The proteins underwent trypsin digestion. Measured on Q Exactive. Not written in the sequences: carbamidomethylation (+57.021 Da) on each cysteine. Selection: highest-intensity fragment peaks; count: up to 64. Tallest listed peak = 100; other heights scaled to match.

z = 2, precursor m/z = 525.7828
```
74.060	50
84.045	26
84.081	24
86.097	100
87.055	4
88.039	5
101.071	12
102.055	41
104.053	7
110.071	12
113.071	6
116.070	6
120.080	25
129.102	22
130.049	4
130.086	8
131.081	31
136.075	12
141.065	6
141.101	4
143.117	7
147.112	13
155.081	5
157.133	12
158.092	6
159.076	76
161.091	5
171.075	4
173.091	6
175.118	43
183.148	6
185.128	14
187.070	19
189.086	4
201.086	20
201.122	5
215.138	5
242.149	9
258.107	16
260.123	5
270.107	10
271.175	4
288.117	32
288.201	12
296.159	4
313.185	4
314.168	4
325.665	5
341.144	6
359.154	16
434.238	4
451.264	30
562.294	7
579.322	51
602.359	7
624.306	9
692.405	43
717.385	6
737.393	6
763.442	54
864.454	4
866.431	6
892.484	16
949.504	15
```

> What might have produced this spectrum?
1. TGEALQYLR, 99%

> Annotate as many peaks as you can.
74.060 → a1
84.045 → Imm-E-H2O
86.097 → Imm-L/I
101.071 → Imm-Q
102.055 → Imm-E
131.081 → a2
136.075 → Imm-Y
141.065 → b2-H2O
157.133 → int AL-CO
158.092 → y1-NH3
159.076 → b2
173.091 → int EA-CO
175.118 → y1
185.128 → int AL
187.070 → int GE
201.086 → int EA
242.149 → int LQ
258.107 → int GEA
260.123 → a3
270.107 → b3-H2O
271.175 → y2-NH3
288.117 → b3
288.201 → y2
296.159 → int EAL-H2O
313.185 → int ALQ
314.168 → int EAL
341.144 → b4-H2O
359.154 → b4
434.238 → y3-NH3
451.264 → y3
562.294 → y4-NH3
579.322 → y4
692.405 → y5
763.442 → y6
892.484 → y7
949.504 → y8

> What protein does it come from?
Collagen type VI alpha 3 chain (COL6A3, A0A671VCD1), residues 325 to 333 (other genes whose proteins hold it: 7).

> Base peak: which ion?
The ion Imm-L/I gives the peak at m/z 86.097; it corresponds to the immonium ion of leucine or isoleucine.

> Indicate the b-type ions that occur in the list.
b2, b3 and b4.

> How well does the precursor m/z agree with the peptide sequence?
Since the calculated m/z is 525.7826, the error works out to +0.5 ppm.